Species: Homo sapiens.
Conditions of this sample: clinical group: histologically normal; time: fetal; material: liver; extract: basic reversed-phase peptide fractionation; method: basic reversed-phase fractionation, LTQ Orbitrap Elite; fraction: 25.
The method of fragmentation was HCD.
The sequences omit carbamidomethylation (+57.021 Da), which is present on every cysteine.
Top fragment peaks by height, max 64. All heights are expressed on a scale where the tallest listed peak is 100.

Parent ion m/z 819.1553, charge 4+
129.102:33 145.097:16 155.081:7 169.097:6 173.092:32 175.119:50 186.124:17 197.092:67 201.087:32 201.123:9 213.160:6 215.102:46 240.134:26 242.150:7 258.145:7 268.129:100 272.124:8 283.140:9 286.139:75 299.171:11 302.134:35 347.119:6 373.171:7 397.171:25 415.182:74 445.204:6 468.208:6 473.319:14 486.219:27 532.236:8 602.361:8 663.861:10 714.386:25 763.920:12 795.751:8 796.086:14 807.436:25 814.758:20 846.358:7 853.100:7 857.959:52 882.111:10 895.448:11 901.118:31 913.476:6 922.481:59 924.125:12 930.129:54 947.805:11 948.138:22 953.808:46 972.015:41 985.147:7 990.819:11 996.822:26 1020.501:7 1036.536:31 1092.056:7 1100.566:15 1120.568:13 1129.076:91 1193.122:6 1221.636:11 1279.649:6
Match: (ac)-ATAEASGSDGKGQEVETSVTYYRLEEVAKR
Certainty: 0.99
Modifications: acetylation on the N-terminus
Molecular formula: C138H221N39O53
Calculated mass: 3272.5797 Da
Mass error: +3.8 ppm
Stretches of unproven order: A1-T2, Y21-E25, V27-K29
Peak annotations: 145.097 (TA-CO internal), 155.081 (TA-H2O internal), 173.092 (TA internal), 175.119 (y1), 186.124 (GK internal), 197.092 (b2-H2O), 201.087 (AE internal), 201.123 (VT internal), 215.102 (b2), 258.145 (a3), 268.129 (b3-H2O), 272.124 (AEA internal), 286.139 (b3), 302.134 (TAE internal), 347.119 (SGSD internal), 373.171 (TAEA internal), 397.171 (b4-H2O), 415.182 (b4), 468.208 (b5-H2O), 473.319 (y4), 486.219 (b5), 602.361 (y5), 663.861 (y10++), 714.386 (y11++), 763.920 (y12++), 795.751 (y20+++), 796.086 (y20+++ M+1), 807.436 (y13++), 814.758 (y21+++), 853.100 (y22+++), 857.959 (y14++), 882.111 (y23+++), 901.118 (y24+++), 913.476 (y15-H2O++), 922.481 (y15++), 930.129 (y25+++), 953.808 (y26+++), 972.015 (y16++), 996.822 (y27+++), 1020.501 (y28+++), 1036.536 (y17++), 1092.056 (y18-NH3++), 1100.566 (y18++), 1120.568 (y19-NH3++), 1129.076 (y19++), 1193.122 (y20++), 1221.636 (y21++)